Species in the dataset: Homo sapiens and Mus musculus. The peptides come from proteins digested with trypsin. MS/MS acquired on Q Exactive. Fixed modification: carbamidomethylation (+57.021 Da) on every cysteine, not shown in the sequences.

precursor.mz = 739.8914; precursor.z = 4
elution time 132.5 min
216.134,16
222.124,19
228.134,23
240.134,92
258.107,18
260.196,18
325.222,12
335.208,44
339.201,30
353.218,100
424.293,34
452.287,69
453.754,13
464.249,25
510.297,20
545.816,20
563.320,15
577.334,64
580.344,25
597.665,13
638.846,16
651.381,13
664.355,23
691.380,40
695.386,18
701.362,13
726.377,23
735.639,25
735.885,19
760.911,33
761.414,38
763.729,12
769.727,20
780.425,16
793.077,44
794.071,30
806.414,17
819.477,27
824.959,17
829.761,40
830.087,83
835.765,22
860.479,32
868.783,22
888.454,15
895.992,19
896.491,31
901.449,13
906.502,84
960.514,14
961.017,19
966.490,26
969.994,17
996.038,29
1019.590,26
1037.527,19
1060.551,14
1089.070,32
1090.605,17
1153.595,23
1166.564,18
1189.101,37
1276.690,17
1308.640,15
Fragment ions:
ion	m/z
y2 +IK	260.196
y5 +PGY	577.334
y6 +N	691.380
y7 +K	819.477
y8 +S	906.502
y8 2+	453.754
y9 +L	1019.590
y9 2+	510.297
y10 2+ +A	545.816
y12 +GE	1276.690
y12 2+	638.846
y13 2+ +L	695.386
y14 2+ +M	760.911
y15 2+ +K	824.959
y16 2+ +A	860.479
y17 2+ +A	895.992
y17 3+	597.665
y18 2+ +E	960.514
y19 2+ +A	996.038
y19 3+	664.355
y20 2+ +E	1060.551
y21 2+ +G	1089.070
y21 3+	726.377
y22 2+ +E	1153.595
y23 2+ +A	1189.101
y23 3+	793.077
y24 3+ +Q	835.765
y25 3+ +V	868.783
b2 +[Gln->pyro-Glu]-QK	240.134
b3 +I	353.218
b4 +V	452.287
b5 +Q	580.344
b6 +A	651.381
b7 +E	780.425
b9 +GE	966.490
b10 +A	1037.527
b11 +E	1166.564
b13 +AA	1308.640
b23 3+	794.071
b2-H2O	222.124
b3-H2O	335.208
b5-NH3	563.320
a3	325.222
a4	424.293
parent-NH3 4+	735.639
int SK	216.134
int VQ	228.134
int AEG	258.107
parent-NH3 4+ iso1	735.885
y14 2+ iso1	761.414
y17 2+ iso1	896.491
y18 2+ iso1	961.017
Match: [Gln->pyro-Glu]-QKIVQAEGEAEAAKMLGEALSKNPGYIK 99%
Modified residues: cyclisation to pyroglutamate on the N-terminus | Formula: C130H214N34O42S | Monoisotopic mass: 2955.5376 Da | Matched intensity: 83% | Cleavages seen: 22 of 27 | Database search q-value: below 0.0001 | Taxon: Homo sapiens